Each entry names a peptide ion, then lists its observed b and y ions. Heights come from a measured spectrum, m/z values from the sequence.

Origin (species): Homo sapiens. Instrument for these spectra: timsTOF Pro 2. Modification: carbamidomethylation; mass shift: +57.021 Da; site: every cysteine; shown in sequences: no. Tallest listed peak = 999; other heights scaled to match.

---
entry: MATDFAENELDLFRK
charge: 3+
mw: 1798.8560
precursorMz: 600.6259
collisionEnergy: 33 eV
mz: [304.133, 450.282, 563.366, 617.825, 678.393, 791.477, 834.915, 920.520, 1034.563, 1234.643]
rel_int: [623, 999, 540, 646, 388, 705, 846, 435, 740, 999]
assignment: ["b3+", "y3+", "y4+", "y10++", "y5+", "y6+", "y14++", "y7+", "y8+", "y10+"]

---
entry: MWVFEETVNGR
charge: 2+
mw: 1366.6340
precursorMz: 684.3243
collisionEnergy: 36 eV
mz: [318.127, 546.299, 675.342, 693.307, 804.385, 951.453, 1050.521]
rel_int: [723, 491, 999, 224, 534, 319, 353]
assignment: ["b2+", "y5+", "y6+", "b5+", "y7+", "y8+", "y9+"]

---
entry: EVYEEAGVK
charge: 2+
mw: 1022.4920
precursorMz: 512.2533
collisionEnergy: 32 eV
mz: [303.203, 374.240, 503.282, 521.224, 632.325, 650.267, 721.304, 795.388]
rel_int: [375, 327, 878, 351, 557, 54, 61, 999]
assignment: ["y3+", "y4+", "y5+", "b4+", "y6+", "b5+", "b6+", "y7+"]

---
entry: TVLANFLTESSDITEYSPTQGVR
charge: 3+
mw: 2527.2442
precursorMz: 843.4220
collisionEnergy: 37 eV
mz: [201.123, 314.207, 331.209, 385.245, 499.287, 560.315, 569.280, 646.356, 657.368, 744.400, 860.488, 907.463, 989.530, 1015.489, 1036.506, 1076.562, 1137.553, 1278.621, 1365.664, 1539.729]
rel_int: [999, 829, 542, 648, 659, 202, 340, 946, 446, 648, 648, 861, 478, 255, 552, 616, 106, 96, 255, 680]
assignment: ["b2+", "b3+", "y3+", "b4+", "b5+", "y5+", "y10++", "b6+", "y6+", "y7+", "b8+", "y8+", "b9+", "y18++", "y9+", "b10+", "y10+", "b12+", "y12+", "y14+"]

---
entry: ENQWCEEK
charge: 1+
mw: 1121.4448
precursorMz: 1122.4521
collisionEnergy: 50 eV
mz: [372.151, 565.229, 879.367, 976.346, 993.409]
rel_int: [482, 810, 603, 999, 879]
assignment: ["b3+", "y4+", "y6+", "b7+", "y7+"]

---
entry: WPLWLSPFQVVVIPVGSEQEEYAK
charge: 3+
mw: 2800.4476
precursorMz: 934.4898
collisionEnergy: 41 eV
mz: [510.256, 583.303, 618.791, 783.419, 1027.540, 1040.453, 1139.521, 1155.599, 1236.574, 1254.667, 1349.658]
rel_int: [742, 526, 999, 661, 837, 473, 513, 648, 661, 473, 688]
assignment: ["y4+", "b4+", "y11++", "b6+", "b8+", "y9+", "y10+", "b9+", "y11+", "b10+", "y12+"]

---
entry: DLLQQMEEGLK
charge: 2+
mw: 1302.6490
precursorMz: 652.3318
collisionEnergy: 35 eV
mz: [229.118, 260.197, 317.218, 342.202, 446.261, 470.261, 575.304, 598.320, 706.344, 834.403, 962.461, 1044.467, 1075.545]
rel_int: [866, 949, 724, 566, 575, 591, 541, 175, 608, 999, 791, 75, 583]
assignment: ["b2+", "y2+", "y3+", "b3+", "y4+", "b4+", "y5+", "b5+", "y6+", "y7+", "y8+", "b9+", "y9+"]

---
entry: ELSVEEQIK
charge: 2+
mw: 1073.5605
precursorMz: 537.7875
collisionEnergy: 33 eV
mz: [260.197, 388.255, 517.298, 558.277, 646.341, 687.320, 745.409, 815.378, 832.441]
rel_int: [335, 68, 534, 171, 486, 431, 253, 999, 602]
assignment: ["y2+", "y3+", "y4+", "b5+", "y5+", "b6+", "y6+", "b7+", "y7+"]

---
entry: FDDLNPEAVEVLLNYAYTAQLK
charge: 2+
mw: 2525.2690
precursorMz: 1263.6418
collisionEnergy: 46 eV
mz: [378.130, 491.214, 560.340, 605.257, 723.404, 794.441, 831.352, 902.389, 957.504, 1001.457, 1071.547, 1130.500, 1184.631, 1229.568, 1297.715]
rel_int: [939, 559, 690, 773, 107, 309, 701, 476, 380, 999, 571, 523, 642, 416, 666]
assignment: ["b3+", "b4+", "y5+", "b5+", "y6+", "y7+", "b7+", "b8+", "y8+", "b9+", "y9+", "b10+", "y10+", "b11+", "y11+"]